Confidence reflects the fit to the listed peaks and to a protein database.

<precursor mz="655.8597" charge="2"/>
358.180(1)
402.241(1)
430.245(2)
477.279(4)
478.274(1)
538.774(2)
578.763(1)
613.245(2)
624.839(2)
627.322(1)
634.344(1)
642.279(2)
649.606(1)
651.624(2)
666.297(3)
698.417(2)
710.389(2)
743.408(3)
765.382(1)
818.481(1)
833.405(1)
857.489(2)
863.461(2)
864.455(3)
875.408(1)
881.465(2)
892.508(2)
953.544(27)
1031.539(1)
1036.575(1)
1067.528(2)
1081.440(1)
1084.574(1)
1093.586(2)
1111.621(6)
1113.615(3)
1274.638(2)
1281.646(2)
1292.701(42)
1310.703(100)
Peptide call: QAGTPIDVVWPK
Confidence: probable
PTMs: none | Elemental formula: C61H95N15O17 | Monoisotopic mass: 1309.7030 Da | Precursor error: +1.4 ppm | Matched intensity: 66% | Bond coverage: 4 of 11 | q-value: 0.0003 | Source protein: Spermidine/putrescine-binding periplasmic protein (potD, P0AFK9) | Position in protein: 238-249 | Species: Escherichia coli | Residues whose order the peaks leave open: Q1-A2, G3-T4, P5-I6, D7-V9, W10-K12
Fragment assignments:
430.245  y(3)
477.279  y(8)^2
666.297  b(7)-NH3
710.389  internal PIDVVW
743.408  y(6)
765.382  b(8)-NH3
863.461  b(9)-H2O
864.455  b(9)-NH3
881.465  b(9)
953.544  y(8)
1036.575  y(9)-H2O
1093.586  y(10)-H2O
1111.621  y(10)
1310.703  precursor

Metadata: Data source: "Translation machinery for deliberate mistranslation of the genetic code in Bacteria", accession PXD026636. The sample material stems from Escherichia coli. Sample details: material: affinity-purified GFP-mCherry reporter protein; extract: trypsin and chymotrypsin digest. Enzyme used for proteolysis: trypsin. Mass spectrometer used: timsTOF Pro.